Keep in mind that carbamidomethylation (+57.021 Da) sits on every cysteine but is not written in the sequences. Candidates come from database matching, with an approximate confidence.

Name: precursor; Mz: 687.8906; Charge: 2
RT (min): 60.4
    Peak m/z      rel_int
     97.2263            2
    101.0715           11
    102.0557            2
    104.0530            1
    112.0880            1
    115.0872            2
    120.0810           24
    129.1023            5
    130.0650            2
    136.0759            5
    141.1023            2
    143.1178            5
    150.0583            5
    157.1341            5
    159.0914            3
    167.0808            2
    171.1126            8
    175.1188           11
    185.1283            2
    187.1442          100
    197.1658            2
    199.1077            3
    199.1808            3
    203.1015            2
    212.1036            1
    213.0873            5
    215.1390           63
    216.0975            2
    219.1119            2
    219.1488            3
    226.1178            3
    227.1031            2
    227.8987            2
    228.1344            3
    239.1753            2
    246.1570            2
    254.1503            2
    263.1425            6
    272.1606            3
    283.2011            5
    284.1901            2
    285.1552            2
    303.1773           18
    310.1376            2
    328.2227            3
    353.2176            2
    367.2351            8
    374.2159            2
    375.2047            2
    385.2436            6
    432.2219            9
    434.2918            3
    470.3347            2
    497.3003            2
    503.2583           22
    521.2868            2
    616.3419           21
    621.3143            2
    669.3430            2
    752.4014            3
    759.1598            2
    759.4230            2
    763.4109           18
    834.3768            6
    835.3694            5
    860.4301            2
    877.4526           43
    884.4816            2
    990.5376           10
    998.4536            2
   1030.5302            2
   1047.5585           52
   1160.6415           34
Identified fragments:
y1+ +R: 175.12
y2+ +A: 246.16
y3+ +G: 303.18
y4+ +E: 432.22
y5+ +A: 503.26
y6+ +L: 616.34
y7+ +F: 763.41
y8+ +N: 877.45
y9+ +L: 990.54
y10+ +G: 1047.56
y11+ +L: 1160.64
b2+ +TL: 215.14
b3+ +L: 328.22
b4+ +G: 385.24
y8-NH3+: 860.43
y10-NH3+: 1030.53
b4-H2O+: 367.24
a2+: 187.14
internal-LG-CO: 143.12
internal-LA-CO: 157.13
internal-LG: 171.11
internal-LA: 185.13
internal-LN: 228.13
internal-GLN: 285.16
internal-LNF: 375.20
Imm-E: 102.06
Imm-R-NH3: 112.09
Imm-F: 120.08
Assignment: TLLGLNFLAEGAR, probability 0.99
Monoisotopic mass: 1373.7667 Da
Precursor mass error: -0.0 ppm
Matched intensity: 79%
Bonds covered: 11 of 12
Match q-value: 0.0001
Taxon: Myxococcus xanthus
Neutral mass: 1373.767 Da
Stretches of unproven order: T1-L2

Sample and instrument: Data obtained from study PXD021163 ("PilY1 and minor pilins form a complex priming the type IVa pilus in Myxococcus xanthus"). The biological source of the sample is Myxococcus xanthus DK 1622. Conditions of this sample: strain: DK1622 derivative. Enzyme: trypsin. Instrument for these spectra: Q Exactive.